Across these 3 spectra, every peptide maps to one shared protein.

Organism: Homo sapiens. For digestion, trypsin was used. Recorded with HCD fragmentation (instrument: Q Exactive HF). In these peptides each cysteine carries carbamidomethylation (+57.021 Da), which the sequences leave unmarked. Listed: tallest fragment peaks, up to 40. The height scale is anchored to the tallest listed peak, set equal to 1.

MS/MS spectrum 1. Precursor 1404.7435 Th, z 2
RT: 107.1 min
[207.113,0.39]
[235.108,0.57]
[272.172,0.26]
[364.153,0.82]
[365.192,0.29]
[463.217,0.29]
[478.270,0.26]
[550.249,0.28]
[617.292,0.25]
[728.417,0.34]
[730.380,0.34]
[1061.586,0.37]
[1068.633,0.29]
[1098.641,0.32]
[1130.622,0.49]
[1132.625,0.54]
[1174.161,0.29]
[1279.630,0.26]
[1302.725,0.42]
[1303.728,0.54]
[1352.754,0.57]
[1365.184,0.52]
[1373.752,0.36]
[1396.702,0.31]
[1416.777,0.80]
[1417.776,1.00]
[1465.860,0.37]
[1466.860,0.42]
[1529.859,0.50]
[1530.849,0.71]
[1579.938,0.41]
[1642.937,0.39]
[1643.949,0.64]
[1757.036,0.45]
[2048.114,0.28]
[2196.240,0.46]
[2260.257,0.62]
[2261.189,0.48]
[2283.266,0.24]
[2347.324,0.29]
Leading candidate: SFEVSPDGSFLLINGIAGYLHLLAM(+15.99)K
Est. probability: 0.99
Interpreted peaks: 207.113 -> a2 | 235.108 -> b2 | 364.153 -> b3 | 365.192 -> y3 | 463.217 -> b4 | 478.270 -> y4 | 550.249 -> b5 | 617.292 -> internal PDGSFL | 728.417 -> y6 | 1061.586 -> y9 | 1132.625 -> y10 | 1279.630 -> b12 | 1302.725 -> y12 | 1303.728 -> y12 13C | 1416.777 -> y13 | 1417.776 -> y13 13C | 1465.860 -> y14-CH4SO | 1466.860 -> y14-CH4SO 13C | 1529.859 -> y14 | 1530.849 -> y14 13C | 1642.937 -> y15 | 1643.949 -> y15 13C

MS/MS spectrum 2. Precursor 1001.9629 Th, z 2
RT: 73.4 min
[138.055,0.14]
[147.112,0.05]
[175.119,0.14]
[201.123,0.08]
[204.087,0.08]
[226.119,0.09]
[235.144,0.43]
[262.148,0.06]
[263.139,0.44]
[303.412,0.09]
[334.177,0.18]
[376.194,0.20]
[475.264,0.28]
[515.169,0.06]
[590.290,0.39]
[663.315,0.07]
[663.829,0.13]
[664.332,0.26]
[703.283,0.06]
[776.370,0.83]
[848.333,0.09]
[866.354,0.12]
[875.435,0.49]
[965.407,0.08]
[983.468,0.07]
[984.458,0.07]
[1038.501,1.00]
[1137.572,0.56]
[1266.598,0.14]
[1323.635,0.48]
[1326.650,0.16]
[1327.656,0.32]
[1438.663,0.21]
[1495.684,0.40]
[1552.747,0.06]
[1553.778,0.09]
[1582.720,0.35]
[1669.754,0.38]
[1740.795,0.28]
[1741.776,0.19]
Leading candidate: VYASSGDGEVYVWDVNSR
Est. probability: 0.99
Interpreted peaks: 175.119 -> y1 | 235.144 -> a2 | 262.148 -> y2 | 263.139 -> b2 | 334.177 -> b3 | 376.194 -> y3 | 475.264 -> y4 | 590.290 -> y5 | 776.370 -> y6 | 866.354 -> b9 | 875.435 -> y7 | 1038.501 -> y8 | 1137.572 -> y9 | 1323.635 -> y11 | 1438.663 -> y12 | 1495.684 -> y13 | 1582.720 -> y14 | 1669.754 -> y15 | 1740.795 -> y16 | 1741.776 -> b16

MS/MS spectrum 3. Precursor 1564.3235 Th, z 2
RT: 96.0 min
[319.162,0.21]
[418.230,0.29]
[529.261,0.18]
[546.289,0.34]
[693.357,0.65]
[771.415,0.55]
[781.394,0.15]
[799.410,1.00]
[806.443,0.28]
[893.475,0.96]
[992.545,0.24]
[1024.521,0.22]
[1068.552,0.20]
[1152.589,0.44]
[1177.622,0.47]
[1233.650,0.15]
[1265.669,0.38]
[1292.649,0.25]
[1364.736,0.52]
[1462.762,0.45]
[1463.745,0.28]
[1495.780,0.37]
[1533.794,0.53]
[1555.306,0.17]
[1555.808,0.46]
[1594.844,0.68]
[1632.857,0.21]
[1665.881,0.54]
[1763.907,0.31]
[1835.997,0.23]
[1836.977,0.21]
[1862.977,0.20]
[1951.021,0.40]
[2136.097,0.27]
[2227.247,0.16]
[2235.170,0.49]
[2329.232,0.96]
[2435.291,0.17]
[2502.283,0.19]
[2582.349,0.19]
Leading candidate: ISSVQFHPGAQIVMVAGLDNAVSLFQVDGK
Est. probability: 0.99
Interpreted peaks: 319.162 -> y3 | 418.230 -> y4 | 529.261 -> y5-NH3 | 546.289 -> y5 | 693.357 -> y6 | 771.415 -> a7 | 781.394 -> b7-H2O | 799.410 -> b7 | 806.443 -> y7 | 893.475 -> y8 | 992.545 -> y9 | 1024.521 -> b10 | 1068.552 -> b21(2+) | 1152.589 -> b11 | 1177.622 -> y11 | 1233.650 -> y24(2+) | 1265.669 -> b12 | 1292.649 -> y12 | 1364.736 -> b13 | 1462.762 -> y14 | 1495.780 -> b14 | 1533.794 -> y15 | 1555.306 -> prec-H2O(2+) | 1555.808 -> prec-NH3(2+) | 1594.844 -> b15 | 1632.857 -> y16 | 1665.881 -> b16 | 1763.907 -> y17 | 1835.997 -> b18 | 1862.977 -> y18 | 1951.021 -> b19 | 2136.097 -> b21 | 2235.170 -> b22 | 2329.232 -> y23 | 2435.291 -> b24 | 2582.349 -> b25

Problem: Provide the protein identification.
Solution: U3 small nucleolar RNA-associated protein 18 homolog (UTP18, Q9Y5J1).

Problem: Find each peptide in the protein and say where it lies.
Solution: ISSVQFHPGAQIVMVAGLDNAVSLFQVDGK (254-283), SFEVSPDGSFLLINGIAGYLHLLAMK (346-371), VYASSGDGEVYVWDVNSR (397-414).

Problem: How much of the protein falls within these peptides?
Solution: Sequence coverage is 13% (74 of 556 residues).